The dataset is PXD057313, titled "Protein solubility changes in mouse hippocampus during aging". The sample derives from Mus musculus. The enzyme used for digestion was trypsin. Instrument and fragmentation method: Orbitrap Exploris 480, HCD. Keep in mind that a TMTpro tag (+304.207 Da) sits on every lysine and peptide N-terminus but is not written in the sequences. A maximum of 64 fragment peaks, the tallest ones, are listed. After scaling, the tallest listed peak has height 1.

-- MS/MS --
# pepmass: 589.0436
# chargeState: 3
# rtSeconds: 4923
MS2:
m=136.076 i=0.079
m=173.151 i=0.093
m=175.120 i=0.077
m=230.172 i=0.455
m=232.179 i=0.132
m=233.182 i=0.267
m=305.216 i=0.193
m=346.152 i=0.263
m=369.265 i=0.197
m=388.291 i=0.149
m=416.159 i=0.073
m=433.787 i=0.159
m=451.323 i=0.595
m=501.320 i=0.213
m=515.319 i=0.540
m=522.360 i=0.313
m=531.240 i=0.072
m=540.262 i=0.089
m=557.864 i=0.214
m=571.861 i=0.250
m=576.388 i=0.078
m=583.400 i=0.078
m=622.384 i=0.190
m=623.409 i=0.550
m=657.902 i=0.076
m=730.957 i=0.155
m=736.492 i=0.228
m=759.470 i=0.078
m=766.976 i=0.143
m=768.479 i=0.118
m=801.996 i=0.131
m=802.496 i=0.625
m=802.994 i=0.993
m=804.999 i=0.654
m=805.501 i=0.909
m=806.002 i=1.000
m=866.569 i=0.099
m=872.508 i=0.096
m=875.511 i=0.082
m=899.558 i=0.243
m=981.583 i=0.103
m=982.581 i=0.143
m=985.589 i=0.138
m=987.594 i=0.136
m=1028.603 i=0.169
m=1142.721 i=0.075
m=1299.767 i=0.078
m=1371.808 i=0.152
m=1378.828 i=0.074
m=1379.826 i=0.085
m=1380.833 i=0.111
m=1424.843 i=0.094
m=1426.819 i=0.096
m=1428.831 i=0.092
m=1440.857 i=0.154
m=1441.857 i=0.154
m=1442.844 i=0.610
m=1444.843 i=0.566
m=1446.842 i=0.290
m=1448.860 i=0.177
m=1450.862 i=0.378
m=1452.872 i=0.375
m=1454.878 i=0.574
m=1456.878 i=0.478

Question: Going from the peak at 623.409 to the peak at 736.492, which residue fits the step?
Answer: The difference is 113.083, which corresponds to leucine or isoleucine (L/I), residue mass 113.084.

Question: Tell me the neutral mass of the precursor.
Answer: Take the m/z, subtract 1.00728, multiply what remains by 3, and you get 1764.109 Da.

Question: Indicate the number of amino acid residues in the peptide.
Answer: The peptide has 7 residues.

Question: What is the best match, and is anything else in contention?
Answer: KEYITAK - confident

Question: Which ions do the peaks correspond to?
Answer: 136.076 is immonium Y | 305.216 is whole tag | 369.265 is b1++ | 433.787 is b2++ | 451.323 is y1 | 515.319 is b3++ | 522.360 is y2 | 571.861 is b4++ | 622.384 is b5++ | 623.409 is y3 | 657.902 is b6++ | 736.492 is y4 | 866.569 is b2 | 899.558 is y5 | 1028.603 is y6 | 1142.721 is b4

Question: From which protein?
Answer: Arf-GAP with SH3 domain, ANK repeat and PH domain-containing protein 1 (Asap1, Q9QWY8), residues 555 to 561.